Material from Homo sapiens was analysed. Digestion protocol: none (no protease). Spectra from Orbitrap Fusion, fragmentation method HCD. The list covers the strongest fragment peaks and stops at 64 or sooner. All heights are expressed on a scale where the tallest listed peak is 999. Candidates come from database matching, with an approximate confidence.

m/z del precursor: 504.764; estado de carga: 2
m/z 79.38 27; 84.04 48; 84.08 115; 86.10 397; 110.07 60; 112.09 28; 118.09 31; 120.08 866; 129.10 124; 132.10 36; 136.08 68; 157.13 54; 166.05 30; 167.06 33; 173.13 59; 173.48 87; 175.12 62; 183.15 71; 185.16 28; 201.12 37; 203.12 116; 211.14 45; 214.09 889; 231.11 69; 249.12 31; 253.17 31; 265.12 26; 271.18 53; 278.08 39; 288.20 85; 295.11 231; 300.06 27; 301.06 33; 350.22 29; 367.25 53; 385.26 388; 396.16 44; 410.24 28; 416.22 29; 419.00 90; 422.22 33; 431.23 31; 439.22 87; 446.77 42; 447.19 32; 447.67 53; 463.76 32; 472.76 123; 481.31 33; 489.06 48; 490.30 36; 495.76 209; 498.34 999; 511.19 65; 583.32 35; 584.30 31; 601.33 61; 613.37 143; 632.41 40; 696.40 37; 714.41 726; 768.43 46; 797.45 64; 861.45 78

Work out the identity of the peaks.
| m/z | ion |
|---|---|
| 132.10 | y1 |
| 288.20 | y2 |
| 498.34 | y4 |
| 613.37 | y5 |
| 714.41 | y6 |
| 861.45 | y7 |
| 431.23 | y7^2+ |
| 295.11 | b2 |
| 396.16 | b3 |
| 511.19 | b4 |
| 439.22 | b7^2+ |
| 271.18 | y2-NH3 |
| 481.31 | y4-NH3 |
| 696.40 | y6-H2O |
| 797.45 | y7-CH4SO |
| 422.22 | y7-H2O^2+ |
| 231.11 | b2-CH4SO |
| 447.19 | b4-CH4SO |
| 472.76 | precursor-CH4SO^2+ |
| 495.76 | precursor-H2O^2+ |
| 183.15 | internal PI-CO |
| 211.14 | internal PI |
| 367.25 | internal PIR |
| 86.10 | immonium L/I |
| 112.09 | immonium R-NH3 |
| 120.08 | immonium F |

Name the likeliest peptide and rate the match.
#1 FM[Oxidation]TDPIRI, almost certain, 99%

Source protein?
Eukaryotic initiation factor 4A-III (EIF4A3, P38919), residues 232 to 239.

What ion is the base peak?
The ion y4 accounts for m/z 498.34: the last 4 residues (PIRI), charge 1+.